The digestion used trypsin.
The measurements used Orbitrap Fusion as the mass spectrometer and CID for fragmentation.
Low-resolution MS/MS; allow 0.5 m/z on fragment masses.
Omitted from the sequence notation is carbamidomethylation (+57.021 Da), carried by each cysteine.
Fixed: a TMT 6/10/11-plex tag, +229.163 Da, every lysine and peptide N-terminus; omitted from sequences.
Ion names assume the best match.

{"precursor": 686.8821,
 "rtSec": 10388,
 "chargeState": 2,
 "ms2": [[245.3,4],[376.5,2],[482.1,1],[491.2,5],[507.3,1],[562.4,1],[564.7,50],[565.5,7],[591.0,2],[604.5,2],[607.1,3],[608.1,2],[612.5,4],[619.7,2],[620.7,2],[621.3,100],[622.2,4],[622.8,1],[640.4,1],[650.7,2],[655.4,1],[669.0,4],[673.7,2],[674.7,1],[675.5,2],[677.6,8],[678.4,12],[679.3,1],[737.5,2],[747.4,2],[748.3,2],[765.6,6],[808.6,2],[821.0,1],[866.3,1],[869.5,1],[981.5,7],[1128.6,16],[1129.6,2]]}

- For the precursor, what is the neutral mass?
  From (m/z − 1.00728) × 2 we get 1371.750 Da.

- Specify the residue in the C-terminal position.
  Leucine or isoleucine, written L/I.

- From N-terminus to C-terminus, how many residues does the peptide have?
  10 amino acid residues.

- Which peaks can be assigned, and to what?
  1128.6 b8 | 678.4 b4 | 677.6 y6-H2O | 981.5 b7 | 765.6 b5 | 245.3 y2 | 737.5 a5 | 747.4 b5-H2O | 1129.6 b8 iso1 | 679.3 b4 iso1

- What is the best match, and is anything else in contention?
  STFLSTDFLL
Match confidence: very high, 99%

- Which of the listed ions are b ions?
  b4, b5, b7 and b8.

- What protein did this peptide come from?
  Succinate-semialdehyde dehydrogenase, mitochondrial (PAPYR_1330, A0ABQ8UZC9), residues 559 to 568 (other genes whose proteins hold it: 2).